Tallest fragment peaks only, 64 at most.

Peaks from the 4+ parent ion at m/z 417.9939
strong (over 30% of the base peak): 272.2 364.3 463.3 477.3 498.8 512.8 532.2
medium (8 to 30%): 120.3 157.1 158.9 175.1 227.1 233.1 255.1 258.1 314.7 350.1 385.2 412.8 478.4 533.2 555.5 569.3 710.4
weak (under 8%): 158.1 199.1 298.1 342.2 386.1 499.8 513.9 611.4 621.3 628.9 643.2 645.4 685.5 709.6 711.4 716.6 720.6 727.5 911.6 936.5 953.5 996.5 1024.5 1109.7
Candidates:
1) SRRDIVPEALFLPR - confident, 99%
Mods: none; Calculated monoisotopic mass: 1667.9471 Da; Precursor error: -0.4 ppm; Bond coverage: 10 of 13; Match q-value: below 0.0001; Source protein: Cadherin-6 (Cdh6, P97326)
Assignments: 120.3 = imm(F) | 157.1 = y1-H2O | 175.1 = y1 | 227.1 = b2-NH3 | 255.1 = y2-NH3 | 258.1 = b4++ | 272.2 = y2 | 314.7 = b5++ | 364.3 = b6++ | 385.2 = y3 | 386.1 = y3 isotope | 412.8 = b7++ | 477.3 = b8++ | 512.8 = b9++ | 532.2 = y4 | 533.2 = y4 isotope | 611.4 = b5-NH3 | 643.2 = b11++ | 645.4 = y5 | 710.4 = b6-NH3 | 711.4 = b6-NH3 isotope | 716.6 = y6 | 727.5 = b6 | 953.5 = b8 | 1024.5 = b9

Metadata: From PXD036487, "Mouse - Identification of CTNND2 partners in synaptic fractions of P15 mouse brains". Sample source (organism): Mus musculus. Experimental condition: strain: Swiss; material: brain synaptic membrane fraction; time: postnatal day 15. enzyme=trypsin. The spectra come from Orbitrap Fusion, and fragmentation was by HCD. Expect fragment mass errors of up to 0.5 m/z.